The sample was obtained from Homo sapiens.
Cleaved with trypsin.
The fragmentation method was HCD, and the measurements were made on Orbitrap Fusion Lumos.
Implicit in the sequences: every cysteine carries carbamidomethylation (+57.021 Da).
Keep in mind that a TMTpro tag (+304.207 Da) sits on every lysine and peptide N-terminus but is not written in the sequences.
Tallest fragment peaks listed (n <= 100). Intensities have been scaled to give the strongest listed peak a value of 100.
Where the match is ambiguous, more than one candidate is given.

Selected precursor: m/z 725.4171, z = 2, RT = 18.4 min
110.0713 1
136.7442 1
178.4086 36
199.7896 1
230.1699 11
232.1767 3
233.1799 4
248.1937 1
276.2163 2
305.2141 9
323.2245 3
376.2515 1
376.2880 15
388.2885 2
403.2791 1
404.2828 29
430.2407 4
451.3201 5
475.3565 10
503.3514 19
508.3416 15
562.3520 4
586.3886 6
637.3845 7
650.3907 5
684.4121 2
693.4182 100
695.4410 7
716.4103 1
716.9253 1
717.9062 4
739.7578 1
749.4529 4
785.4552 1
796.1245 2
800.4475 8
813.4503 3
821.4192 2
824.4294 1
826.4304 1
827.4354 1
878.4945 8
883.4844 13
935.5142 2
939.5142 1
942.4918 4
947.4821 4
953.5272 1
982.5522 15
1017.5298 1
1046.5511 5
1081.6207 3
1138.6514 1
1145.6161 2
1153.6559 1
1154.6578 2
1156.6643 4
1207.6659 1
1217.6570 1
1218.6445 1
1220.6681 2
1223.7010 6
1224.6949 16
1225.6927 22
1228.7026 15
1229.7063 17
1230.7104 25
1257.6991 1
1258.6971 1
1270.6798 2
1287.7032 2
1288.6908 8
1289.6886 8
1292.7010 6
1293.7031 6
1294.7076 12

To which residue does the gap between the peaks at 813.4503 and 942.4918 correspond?
The observed gap, 129.0415, agrees with the residue mass of glutamate (E), 129.0426.

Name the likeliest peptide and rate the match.
1) VVM(+15.99)YEGK (prob. 0.99)

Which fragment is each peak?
{"y1": 451.3201, "y2": 508.3416, "y3": 637.3845, "y4": 800.4475, "y5": 947.4821, "y6": 1046.5511, "b1": 404.2828, "b2": 503.3514, "b3": 650.3907, "b4": 813.4503, "b5": 942.4918, "y5-CH4SO": 883.4844, "y6-CH4SO": 982.5522, "b3-CH4SO": 586.3886, "b4-CH4SO": 749.4529, "b5-CH4SO": 878.4945, "b6-CH4SO": 935.5142, "a1": 376.2880, "a2": 475.3565, "a4": 785.4552, "parent-CH4SO^2": 693.4182, "parent-H2O^2": 716.4103, "intact tag": 305.2141}